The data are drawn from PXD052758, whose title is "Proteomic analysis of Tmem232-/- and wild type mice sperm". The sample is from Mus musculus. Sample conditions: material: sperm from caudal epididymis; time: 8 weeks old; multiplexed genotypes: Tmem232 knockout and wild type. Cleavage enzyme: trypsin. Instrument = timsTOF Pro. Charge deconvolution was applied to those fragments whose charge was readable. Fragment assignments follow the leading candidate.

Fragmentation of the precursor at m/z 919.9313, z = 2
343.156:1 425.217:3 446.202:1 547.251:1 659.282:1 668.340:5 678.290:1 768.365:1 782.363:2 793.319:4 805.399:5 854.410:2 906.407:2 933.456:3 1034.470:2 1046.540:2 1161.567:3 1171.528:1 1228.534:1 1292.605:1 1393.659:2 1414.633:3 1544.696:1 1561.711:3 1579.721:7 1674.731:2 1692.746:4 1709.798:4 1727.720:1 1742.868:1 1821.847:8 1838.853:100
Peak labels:
1838.853  parent+
1579.721  y14+
805.399  y7+
668.340  y6+
1692.746  b15+
793.319  b7+
1414.633  b13+
933.456  y8+
1561.711  b14+
425.217  y3+
1161.567  y10+
1046.540  y9+
906.407  b8+
1034.470  b9+
1393.659  y12+
854.410  y15++
1674.731  b15-H2O+
1171.528  b10+
1292.605  y11+
547.251  b5+
1228.534  b11+
1544.696  b14-NH3+
678.290  b6+
446.202  b4+
Proposed sequence: MKGETMDLQHGSVFMK, confident, 99%
Modifications: none
Chemical formula: C78H127N21O24S3
Calculated monoisotopic mass: 1837.8525 Da
Error: -2.4 ppm
Explained intensity: 89%
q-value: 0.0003
Source protein: L-lactate dehydrogenase (Ldhal6b, Q8BVP2)
Taxon: Mus musculus
Order not shown by the fragments: G3-E4, S12-V13